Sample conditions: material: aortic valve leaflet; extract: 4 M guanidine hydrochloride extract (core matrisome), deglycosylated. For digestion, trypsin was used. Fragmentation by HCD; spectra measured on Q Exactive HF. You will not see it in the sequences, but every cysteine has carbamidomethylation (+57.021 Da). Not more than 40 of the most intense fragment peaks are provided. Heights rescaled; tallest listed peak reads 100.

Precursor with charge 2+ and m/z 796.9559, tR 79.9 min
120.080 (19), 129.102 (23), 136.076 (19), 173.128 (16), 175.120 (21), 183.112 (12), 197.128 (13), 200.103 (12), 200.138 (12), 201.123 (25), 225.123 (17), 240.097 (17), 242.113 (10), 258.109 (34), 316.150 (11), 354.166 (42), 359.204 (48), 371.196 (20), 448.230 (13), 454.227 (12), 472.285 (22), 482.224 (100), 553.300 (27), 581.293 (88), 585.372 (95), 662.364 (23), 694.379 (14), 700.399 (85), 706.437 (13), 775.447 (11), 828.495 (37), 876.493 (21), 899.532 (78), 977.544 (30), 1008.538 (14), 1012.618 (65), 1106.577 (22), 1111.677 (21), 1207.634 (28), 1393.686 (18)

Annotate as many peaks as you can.
- 175.120: y1
- 359.204: y3
- 472.285: y4
- 585.372: y5
- 700.399: y6
- 828.495: y7
- 899.532: y8
- 1012.618: y9
- 1111.677: y10
- 225.123: b2
- 354.166: b3
- 482.224: b4
- 581.293: b5
- 694.379: b6
- 1008.538: b9
- 197.128: a2
- 454.227: a4
- 553.300: a5
- 200.138: internal-AK
- 240.097: internal-EQ-H2O
- 258.109: internal-EQ

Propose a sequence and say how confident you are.
(-17.03)-QLEQVIAKDLLPSR
Certainty: 0.99
Next best: none in contention
Another precursor seems to contribute: VTDATETTITISWR, 2+, precursor 797.41. Ions: b2 201.123, b3 316.150, y3 448.230, y5 662.364, y6 775.447, y7 876.493, y8 977.544, y9 1106.577, y10 1207.634